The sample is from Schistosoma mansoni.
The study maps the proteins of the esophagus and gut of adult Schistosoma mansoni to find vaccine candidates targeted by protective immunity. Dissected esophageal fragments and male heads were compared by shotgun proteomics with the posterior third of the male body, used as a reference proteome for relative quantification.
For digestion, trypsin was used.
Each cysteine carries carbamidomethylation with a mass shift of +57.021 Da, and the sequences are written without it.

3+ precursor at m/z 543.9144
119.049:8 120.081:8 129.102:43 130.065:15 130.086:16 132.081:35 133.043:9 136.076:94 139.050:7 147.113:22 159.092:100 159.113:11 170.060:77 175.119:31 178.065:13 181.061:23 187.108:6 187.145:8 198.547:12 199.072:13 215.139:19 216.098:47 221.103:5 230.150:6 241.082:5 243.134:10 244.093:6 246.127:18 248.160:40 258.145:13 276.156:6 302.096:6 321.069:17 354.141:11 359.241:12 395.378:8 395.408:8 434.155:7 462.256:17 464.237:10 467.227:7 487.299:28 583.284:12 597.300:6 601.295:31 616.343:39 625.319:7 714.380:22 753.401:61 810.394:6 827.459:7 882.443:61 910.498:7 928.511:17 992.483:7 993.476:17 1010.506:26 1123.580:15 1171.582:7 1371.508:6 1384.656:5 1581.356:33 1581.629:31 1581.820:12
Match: WCCLQEHEQLAR
Confidence in the match: confident
Modified residues: only the fixed ones; Formula: C68H104N22O21S2; Precursor error: +1.6 ppm; Protein match: Putative brefeldin A-inhibited guanine nucleotide-exchange protein (A0A3Q0KMF2); Residues: 1724-1735; Precursor neutral mass: 1628.721 Da
Matched peaks:
ion	m/z
immonium W	159.092
y6	753.401
y7	882.443
y5	616.343
y1	175.119
y4	487.299
y8	1010.506
y8-17	993.476
y9	1123.580
y3	359.241
immonium C(cam)	133.043
y8-18	992.483
internal-CCL	434.155
Likely also present: SQLENETLLHTDTK, charge 3, m/z 543.61; its peaks: y1 147.113, b2 216.098, y2 248.160, y4 464.237, y5 601.295, y6 714.380, y7 827.459, y8 928.511